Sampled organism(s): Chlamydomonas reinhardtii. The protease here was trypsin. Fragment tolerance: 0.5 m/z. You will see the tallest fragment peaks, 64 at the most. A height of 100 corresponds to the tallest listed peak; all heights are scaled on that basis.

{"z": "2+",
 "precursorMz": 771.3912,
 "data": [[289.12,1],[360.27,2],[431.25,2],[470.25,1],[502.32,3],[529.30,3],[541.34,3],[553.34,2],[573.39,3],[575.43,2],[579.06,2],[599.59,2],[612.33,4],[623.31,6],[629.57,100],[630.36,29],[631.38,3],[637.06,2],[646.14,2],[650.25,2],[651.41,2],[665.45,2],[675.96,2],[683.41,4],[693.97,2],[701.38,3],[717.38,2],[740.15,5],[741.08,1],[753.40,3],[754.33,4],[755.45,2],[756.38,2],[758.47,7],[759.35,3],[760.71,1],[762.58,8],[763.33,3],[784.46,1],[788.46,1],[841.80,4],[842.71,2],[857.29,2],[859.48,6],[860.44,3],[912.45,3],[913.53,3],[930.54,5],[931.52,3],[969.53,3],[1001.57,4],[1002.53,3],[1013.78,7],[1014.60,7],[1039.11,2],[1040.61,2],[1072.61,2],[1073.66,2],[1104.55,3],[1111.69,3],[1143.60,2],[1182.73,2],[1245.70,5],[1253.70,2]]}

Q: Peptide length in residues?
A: Its length is 21 residues.

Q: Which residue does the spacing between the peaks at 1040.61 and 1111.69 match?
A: The spacing of 71.08 matches alanine (A), whose residue mass is 71.04.

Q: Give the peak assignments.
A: 360.27 -> y4+ | 431.25 -> y5+ | 502.32 -> y6+ | 541.34 -> b8+ | 573.39 -> y7+ | 630.36 -> y8+ | 631.38 -> y8+ isotope | 701.38 -> y9+ | 758.47 -> y10+ | 759.35 -> y10+ isotope | 762.58 -> parent-H2O++ | 784.46 -> b11+ | 859.48 -> y11+ | 860.44 -> y11+ isotope | 912.45 -> b13+ | 930.54 -> y12+ | 931.52 -> y12+ isotope | 969.53 -> b14+ | 1001.57 -> y13+ | 1002.53 -> y13+ isotope | 1040.61 -> b15+ | 1072.61 -> y14+ | 1111.69 -> b16+ | 1253.70 -> b18+

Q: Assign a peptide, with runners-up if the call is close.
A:
* AAGGAAAAAATGAGAAAAGGR | high

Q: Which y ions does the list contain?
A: y4, y5, y6, y7, y8, y9, y10, y11, y12, y13 and y14.